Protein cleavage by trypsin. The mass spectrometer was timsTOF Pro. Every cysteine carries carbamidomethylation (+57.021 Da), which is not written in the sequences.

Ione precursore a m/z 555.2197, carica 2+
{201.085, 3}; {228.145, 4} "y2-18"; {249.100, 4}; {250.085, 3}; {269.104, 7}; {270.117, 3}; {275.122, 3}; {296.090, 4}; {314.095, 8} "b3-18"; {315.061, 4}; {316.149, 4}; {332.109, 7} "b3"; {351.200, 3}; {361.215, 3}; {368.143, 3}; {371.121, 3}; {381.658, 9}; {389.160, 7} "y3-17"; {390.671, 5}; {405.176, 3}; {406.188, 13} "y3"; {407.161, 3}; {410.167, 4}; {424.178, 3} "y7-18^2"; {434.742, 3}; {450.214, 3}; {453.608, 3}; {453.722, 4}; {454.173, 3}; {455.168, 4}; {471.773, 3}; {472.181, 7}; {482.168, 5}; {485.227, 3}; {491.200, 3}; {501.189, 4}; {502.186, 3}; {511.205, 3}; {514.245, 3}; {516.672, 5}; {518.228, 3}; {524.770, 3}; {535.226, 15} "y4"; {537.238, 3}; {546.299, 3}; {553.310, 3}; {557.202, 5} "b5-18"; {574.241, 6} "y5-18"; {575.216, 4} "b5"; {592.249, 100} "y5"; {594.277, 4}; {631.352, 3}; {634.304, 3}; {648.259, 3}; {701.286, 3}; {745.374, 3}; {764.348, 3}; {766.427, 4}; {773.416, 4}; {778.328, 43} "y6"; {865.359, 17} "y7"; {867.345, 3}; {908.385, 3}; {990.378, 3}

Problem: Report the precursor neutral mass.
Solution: From (m/z − 1.00728) × 2 we get 1108.425 Da.

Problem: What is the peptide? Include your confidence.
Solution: EDSWGECAR - 99%

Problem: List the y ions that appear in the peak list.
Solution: y3, y4, y5, y6 and y7.

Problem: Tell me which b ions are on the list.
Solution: b3 and b5.